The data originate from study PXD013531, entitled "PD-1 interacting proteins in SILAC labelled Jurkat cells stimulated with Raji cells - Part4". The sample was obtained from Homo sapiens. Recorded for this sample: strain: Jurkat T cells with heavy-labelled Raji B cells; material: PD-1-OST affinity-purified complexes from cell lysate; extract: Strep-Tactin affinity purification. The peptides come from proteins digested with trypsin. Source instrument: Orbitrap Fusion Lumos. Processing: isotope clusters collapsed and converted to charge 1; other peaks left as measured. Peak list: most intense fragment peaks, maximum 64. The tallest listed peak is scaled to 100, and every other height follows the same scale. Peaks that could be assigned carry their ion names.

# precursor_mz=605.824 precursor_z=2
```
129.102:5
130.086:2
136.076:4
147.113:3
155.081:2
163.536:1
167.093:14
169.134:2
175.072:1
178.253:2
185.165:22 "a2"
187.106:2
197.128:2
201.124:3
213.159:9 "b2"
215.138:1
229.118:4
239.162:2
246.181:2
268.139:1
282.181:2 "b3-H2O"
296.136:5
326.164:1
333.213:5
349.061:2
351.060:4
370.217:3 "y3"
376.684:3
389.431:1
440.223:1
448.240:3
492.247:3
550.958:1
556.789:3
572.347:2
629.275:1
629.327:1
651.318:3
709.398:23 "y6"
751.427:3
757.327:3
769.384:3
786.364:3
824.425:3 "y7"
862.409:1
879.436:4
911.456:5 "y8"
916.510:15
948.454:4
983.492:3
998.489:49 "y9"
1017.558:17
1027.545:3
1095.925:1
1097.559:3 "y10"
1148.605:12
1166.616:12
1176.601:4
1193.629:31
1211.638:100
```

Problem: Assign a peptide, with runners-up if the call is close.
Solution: LVSSDPEINTK[Label:13C(6)15N(2)], 99%

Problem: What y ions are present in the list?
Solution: y3, y6, y7, y8, y9 and y10.

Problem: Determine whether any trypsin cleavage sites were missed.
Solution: There are none.